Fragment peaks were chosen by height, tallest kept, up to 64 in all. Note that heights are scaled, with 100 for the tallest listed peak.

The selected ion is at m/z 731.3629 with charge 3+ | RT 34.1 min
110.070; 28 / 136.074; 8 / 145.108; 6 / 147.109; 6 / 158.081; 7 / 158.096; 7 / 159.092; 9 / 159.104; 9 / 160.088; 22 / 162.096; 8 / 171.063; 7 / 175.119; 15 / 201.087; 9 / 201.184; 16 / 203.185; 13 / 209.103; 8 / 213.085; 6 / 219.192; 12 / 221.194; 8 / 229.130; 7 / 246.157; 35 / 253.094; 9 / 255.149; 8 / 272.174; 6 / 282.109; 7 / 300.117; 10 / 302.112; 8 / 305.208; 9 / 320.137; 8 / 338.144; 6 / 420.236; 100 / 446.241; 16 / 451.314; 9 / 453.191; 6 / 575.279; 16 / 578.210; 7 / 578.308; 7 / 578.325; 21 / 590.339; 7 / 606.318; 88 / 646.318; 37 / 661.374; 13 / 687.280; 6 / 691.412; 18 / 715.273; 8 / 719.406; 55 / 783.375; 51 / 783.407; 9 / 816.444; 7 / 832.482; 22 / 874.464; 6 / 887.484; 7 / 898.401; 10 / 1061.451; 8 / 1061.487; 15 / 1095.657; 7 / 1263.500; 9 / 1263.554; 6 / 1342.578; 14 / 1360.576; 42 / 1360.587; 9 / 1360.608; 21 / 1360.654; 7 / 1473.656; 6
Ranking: {"(itraq8)-DWILPSDYDHAEAEAR": 0.90}
Elemental formula: C90[13C]7H142N25[15N]O32 | Calculated monoisotopic mass: 2191.0489 Da | Error: +8.2 ppm | Intensity explained: 69% | Protein's organism: Mus musculus | Neutral mass: 2191.067 Da
Ions assigned: 110.070 (H immonium), 136.074 (Y immonium), 159.092 (W immonium), 175.119 (y1), 201.087 (internal-AE), 209.103 (internal-HA), 229.130 (y2-NH3), 246.157 (y2), 253.094 (internal-DH), 282.109 (internal-PSD-H2O), 300.117 (internal-PSD), 320.137 (internal-HAE-H2O), 338.144 (internal-HAE), 420.236 (b1), 446.241 (y4), 575.279 (y5), 578.210 (internal-PSDYD), 578.325 (a2), 606.318 (b2), 646.318 (y6), 691.412 (a3), 719.406 (b3), 783.375 (y7), 832.482 (b4), 898.401 (y8), 1061.451 (y9), 1263.500 (y11), 1342.578 (y12-H2O), 1360.576 (y12), 1473.656 (y13)

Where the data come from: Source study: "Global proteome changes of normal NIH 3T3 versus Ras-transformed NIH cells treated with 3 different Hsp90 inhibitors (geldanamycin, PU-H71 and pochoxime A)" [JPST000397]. The sample derives from Mus musculus. Recorded for this sample: material: cultured fibroblast cells; time: 24 h treatment; medium: DMEM with 10% fetal bovine serum; mixed in run: normal NIH-3T3 and Ras-transformed NIH-3T3 cells treated with vehicle (DMSO), geldanamycin, PU-H71 or pochoxime A. The digesting enzyme was trypsin. The data come from TripleTOF 5600.